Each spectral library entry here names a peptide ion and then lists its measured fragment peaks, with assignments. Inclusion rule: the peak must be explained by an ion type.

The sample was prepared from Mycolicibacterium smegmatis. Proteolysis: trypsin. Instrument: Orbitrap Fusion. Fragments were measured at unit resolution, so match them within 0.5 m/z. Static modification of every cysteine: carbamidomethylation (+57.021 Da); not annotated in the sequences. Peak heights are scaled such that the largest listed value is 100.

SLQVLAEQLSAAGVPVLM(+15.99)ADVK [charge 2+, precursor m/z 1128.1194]
129.18	36	y1-H2O+
183.12	30	b2-H2O+
201.17	32	b2+
228.20	24	y2-H2O+
329.24	57	b3+
400.26	30	a4+
428.27	59	b4+
523.30	25	b5-H2O+
524.41	26	b5-NH3+
541.37	38	b5+
579.30	25	y5+
612.29	30	b6+
692.52	28	y6+
888.50	100	y8+
889.46	32	y8+ isotope
1044.49	39	y10+
1115.75	34	y11+
1273.73	30	y13+
Match confidence: 0.99

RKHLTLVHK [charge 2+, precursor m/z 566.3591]
129.13	35	a1+ or y1-H2O+
147.14	28	y1+
257.15	23	a2+
266.20	49	y2-H2O+
284.14	64	y2+
375.25	18	b6++
383.19	13	y3+
404.26	9	b3-H2O+
479.40	60	y8-H2O++ or y4-NH3+
493.42	81	b8++
535.44	15	b4+
557.55	73	precursor-H2O++
636.37	9	b5+
721.46	10	a6+
749.55	44	b6+
831.53	15	b7-NH3+
847.64	12	y7+
848.62	100	b7+
849.58	29	b7+ isotope
985.61	19	b8+
986.59	9	b8+ isotope
Match confidence: 0.99

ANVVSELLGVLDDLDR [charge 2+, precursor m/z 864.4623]
169.11	18	b2-NH3+
175.07	30	y1+
186.12	63	b2+
257.12	11	a3+
285.17	56	b3+
356.17	8	a4+
384.18	15	b4+
403.28	21	y3+
518.30	20	y4+
633.30	13	y5+
696.45	8	b7-NH3+
713.46	10	b7+
746.39	33	y6+
747.39	8	y6+ isotope
845.57	19	y7+
902.47	100	y8+
903.42	27	y8+ isotope
1015.56	48	y9+
1016.48	9	y9+ isotope
1128.61	24	y10+
1257.66	10	y11+
1344.75	42	y12+
1345.75	13	y12+ isotope
Match confidence: 0.99